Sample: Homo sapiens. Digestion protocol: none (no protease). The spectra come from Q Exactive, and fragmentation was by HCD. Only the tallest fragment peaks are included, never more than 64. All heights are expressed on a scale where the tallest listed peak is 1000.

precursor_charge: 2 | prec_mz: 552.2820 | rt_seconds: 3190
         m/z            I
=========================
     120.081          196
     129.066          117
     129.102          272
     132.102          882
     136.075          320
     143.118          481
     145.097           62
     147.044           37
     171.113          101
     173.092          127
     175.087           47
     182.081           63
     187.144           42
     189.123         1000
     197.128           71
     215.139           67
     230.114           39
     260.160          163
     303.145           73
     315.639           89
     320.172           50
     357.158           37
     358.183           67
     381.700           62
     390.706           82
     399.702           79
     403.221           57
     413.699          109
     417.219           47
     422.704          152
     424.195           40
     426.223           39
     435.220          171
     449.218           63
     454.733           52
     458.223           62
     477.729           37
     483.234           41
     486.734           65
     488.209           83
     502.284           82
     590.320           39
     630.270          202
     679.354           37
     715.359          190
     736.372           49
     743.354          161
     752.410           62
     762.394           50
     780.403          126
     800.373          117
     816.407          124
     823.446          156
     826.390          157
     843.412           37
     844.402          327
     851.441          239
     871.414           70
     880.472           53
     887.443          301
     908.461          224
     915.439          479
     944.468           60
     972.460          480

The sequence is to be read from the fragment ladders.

The uncharged mass of the precursor at m/z 552.2820 (2+) is 1102.549 Da.

Beginning at water plus a proton (19.018), read the y ions from the C-terminus:
y1 132.102: +113.084 = L/I
y2 189.123: +57.021 = G
y3 260.160: +71.037 = A
Subtracting the last y ion from MH+: 843.40 = an unread stretch

b-ion series, N-terminus onward, starting at 1.007 (a proton):
b2 320.172: +319.165 = a gap consistent with R + Y
b3 483.234: +163.062 = Y
b4 630.270: +147.036 = M(+15.99)
b5 743.354: +113.084 = L/I
b6 844.402: +101.048 = T
b7 915.439: +71.037 = A
b8 972.460: +57.021 = G
Subtract the last b ion from the whole peptide (MH+, less water): 113.09 = L/I

So far the sequence reads <319.165>YM(ox)LTAGL, with masses in place of the unread parts. L stands for leucine or isoleucine, which have the same mass.

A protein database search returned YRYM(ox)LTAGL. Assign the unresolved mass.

YR weighs 319.164, for the gap of 319.165.
Its calculated mass is 1102.548 Da, and the precursor gives 1102.549.

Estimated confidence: 99%
Peak identities: 132.102 y1+; 189.123 y2+; 260.160 y3+; 320.172 b2+; 483.234 b3+; 630.270 b4+; 315.639 b4++; 743.354 b5+; 844.402 b6+; 422.704 b6++; 915.439 b7+; 458.223 b7++; 972.460 b8+; 486.734 b8++; 171.113 y2-H2O+; 303.145 b2-NH3+; 679.354 b5-CH4SO+; 780.403 b6-CH4SO+; 826.390 b6-H2O+; 413.699 b6-H2O++; 851.441 b7-CH4SO+; 449.218 b7-H2O++; 908.461 b8-CH4SO+; 477.729 b8-H2O++; 715.359 a5+; 816.407 a6+; 887.443 a7+; 944.468 a8+; 129.066 int(AG); 145.097 int(TA-CO); 173.092 int(TA); 187.144 int(LT-CO); 197.128 int(LT-H2O); 215.139 int(LT); 230.114 int(TAG); 136.075 imm Y